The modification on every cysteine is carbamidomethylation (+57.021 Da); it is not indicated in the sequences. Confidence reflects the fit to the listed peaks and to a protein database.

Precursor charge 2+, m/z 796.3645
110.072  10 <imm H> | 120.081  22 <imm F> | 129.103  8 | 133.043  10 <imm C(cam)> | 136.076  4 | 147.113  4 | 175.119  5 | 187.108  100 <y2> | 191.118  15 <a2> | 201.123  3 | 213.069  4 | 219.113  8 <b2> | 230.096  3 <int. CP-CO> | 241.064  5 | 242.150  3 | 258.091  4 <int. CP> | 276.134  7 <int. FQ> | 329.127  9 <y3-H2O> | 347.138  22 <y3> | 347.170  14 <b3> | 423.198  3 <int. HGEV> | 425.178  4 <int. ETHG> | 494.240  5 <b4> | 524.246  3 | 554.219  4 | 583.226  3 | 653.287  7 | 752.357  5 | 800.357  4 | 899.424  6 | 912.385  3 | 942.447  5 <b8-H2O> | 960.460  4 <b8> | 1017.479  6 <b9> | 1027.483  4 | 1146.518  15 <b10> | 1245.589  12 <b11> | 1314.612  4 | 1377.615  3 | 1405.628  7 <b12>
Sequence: AFQFVETHGEVCPA
Assignment confidence: almost certain, 99%
Other possibilities: none
Formula: C71H102N18O22S
Share of listed intensity explained: 78%
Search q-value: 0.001
Residues the ladder does not order: A1-F2, V5-H8, P13-A14

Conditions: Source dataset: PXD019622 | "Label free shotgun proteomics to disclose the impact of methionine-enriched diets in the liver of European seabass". Origin (species): Dicentrarchus labrax. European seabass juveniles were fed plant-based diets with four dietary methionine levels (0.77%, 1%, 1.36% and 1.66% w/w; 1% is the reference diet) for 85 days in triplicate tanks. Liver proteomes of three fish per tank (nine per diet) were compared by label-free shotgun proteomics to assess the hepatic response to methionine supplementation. Experimental condition: material: liver; time: 85 days of feeding. Protein digestion was performed with trypsin. Run on Q Exactive.